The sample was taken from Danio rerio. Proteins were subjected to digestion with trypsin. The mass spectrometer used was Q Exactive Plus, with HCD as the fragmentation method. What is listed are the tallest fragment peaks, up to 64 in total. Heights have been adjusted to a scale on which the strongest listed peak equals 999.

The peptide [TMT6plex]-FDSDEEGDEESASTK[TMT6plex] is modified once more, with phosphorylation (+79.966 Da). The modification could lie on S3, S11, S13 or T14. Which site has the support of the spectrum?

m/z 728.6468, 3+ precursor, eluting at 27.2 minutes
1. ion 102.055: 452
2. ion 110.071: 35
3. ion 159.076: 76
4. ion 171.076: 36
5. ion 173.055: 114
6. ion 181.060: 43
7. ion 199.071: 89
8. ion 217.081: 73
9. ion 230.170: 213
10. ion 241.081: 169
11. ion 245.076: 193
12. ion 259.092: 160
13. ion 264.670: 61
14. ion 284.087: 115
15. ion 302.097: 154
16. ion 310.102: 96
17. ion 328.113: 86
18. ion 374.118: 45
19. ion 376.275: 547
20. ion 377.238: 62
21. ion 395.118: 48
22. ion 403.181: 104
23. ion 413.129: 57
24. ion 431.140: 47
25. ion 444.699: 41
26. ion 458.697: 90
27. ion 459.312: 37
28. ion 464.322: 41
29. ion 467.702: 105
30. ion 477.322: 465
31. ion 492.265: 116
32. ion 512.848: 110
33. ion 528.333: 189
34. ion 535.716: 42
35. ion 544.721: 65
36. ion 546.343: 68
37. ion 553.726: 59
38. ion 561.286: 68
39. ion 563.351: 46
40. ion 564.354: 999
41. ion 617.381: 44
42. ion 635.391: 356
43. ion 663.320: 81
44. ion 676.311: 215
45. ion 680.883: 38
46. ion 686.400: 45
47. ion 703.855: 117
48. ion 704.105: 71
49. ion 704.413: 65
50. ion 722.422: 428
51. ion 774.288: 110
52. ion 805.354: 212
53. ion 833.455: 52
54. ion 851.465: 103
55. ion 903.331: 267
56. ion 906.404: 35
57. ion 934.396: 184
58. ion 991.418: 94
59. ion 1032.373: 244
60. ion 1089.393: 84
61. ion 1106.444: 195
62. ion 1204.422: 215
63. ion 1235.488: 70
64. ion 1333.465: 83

On the basis of y5+ at 722.422, b5+ at 903.331 and b6+ at 1032.373, the site that fits is S3, not S11. S3 accounts for y3+ at 564.354, y4+ at 635.391 and y5+ at 722.422, which S13 cannot do. The site that agrees with y2+ at 477.322, y3+ at 564.354 and y5+ at 722.422 is S3 and not T14. The site of modification is S3; the peptide is [TMT6plex]-FDS[Phospho]DEEGDEESASTK[TMT6plex].

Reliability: 99%
Fragment ions:
  376.275 y1+ +K[TMT6plex]
  477.322 y2+ +T
  564.354 y3+ +S
  635.391 y4+ +A
  722.422 y5+ +S
  851.465 y6+ +E
  377.238 b1+ +[TMT6plex]-F
  492.265 b2+ +D
  774.288 b4+ +S[Phospho]D
  903.331 b5+ +E
  1032.373 b6+ +E
  1089.393 b7+ +G
  1204.422 b8+ +D
  1333.465 b9+ +E
  459.312 y2-H2O+
  546.343 y3-H2O+
  617.381 y4-H2O+
  704.413 y5-H2O+
  833.455 y6-H2O+
  561.286 b3-H3PO4+
  676.311 b4-H3PO4+
  805.354 b5-H3PO4+
  934.396 b6-H3PO4+
  991.418 b7-H3PO4+
  1106.444 b8-H3PO4+
  1235.488 b9-H3PO4+
  159.076 internal SA
  173.055 internal GD
  199.071 internal ES-H2O
  217.081 internal ES
  241.081 internal EE-H2O
  245.076 internal DE
  259.092 internal EE
  284.087 internal EGD-H2O
  302.097 internal EGD
  374.118 internal DEE
  431.140 internal DEEG
  102.055 immonium E
  230.170 tag ion